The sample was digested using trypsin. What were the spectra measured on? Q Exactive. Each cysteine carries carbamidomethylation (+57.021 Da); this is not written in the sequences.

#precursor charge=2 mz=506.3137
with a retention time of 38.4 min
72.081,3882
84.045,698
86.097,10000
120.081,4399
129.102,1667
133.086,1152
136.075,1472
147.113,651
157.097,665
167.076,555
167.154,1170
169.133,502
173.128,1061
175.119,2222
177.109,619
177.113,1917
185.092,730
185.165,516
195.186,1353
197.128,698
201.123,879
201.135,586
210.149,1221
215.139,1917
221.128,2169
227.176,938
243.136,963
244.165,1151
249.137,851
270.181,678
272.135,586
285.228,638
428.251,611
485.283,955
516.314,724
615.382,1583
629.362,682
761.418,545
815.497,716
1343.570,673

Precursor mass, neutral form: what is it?
Subtract 1.00728 from the m/z and multiply the result by 2: 1010.613 Da.

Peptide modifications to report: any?
No, none.

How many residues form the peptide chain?
9 residues in total.

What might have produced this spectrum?
VPSIVVLER
How sure: 98%

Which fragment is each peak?
86.10 -> imm(L/I) | 72.08 -> imm(V) | 175.12 -> y1 | 615.38 -> y5 | 516.31 -> y4 | 815.50 -> y7 | 84.05 -> imm(E-H2O) | 197.13 -> b2 | 169.13 -> a2